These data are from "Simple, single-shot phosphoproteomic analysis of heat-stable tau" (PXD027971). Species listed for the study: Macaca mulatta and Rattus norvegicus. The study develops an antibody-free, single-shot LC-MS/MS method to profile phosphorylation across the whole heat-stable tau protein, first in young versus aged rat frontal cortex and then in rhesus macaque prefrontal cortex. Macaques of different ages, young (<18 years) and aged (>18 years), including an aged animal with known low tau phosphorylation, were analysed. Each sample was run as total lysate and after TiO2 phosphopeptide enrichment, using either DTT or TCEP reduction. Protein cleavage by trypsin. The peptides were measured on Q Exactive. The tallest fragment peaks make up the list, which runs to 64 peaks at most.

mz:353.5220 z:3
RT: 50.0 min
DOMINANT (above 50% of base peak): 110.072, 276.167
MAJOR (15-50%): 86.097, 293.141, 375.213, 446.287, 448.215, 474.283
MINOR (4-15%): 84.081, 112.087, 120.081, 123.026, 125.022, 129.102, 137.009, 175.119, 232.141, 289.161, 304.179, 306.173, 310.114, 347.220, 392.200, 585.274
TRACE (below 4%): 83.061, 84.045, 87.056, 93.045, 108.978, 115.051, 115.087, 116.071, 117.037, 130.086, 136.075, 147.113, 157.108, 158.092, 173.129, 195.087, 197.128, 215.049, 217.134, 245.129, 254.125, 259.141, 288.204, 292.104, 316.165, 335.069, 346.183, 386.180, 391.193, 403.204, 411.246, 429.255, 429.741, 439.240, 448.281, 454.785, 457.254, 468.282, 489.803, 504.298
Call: RFAVHGDTR
How sure: 0.99
Mods: none | Calculated monoisotopic mass: 1057.5417 Da | Error: +2.3 ppm | Explained intensity: 78% | Bonds covered: 7 of 8 | Measured neutral mass: 1057.544 Da
Explained peaks:
- immonium H, 110.072
- immonium R-17, 112.087
- immonium F, 120.081
- y1-18, 157.108
- y1-17, 158.092
- y1, 175.119
- internal-HG, 195.087
- y2-17, 259.141
- y2, 276.167
- y5^2+, 293.141
- b2, 304.179
- b5^2+, 306.173
- internal-HGD, 310.114
- a3, 347.220
- b3, 375.213
- y3, 391.193
- b7^2+, 392.200
- a4, 446.287
- y4, 448.215
- b4-17, 457.254
- b4, 474.283
- y5, 585.274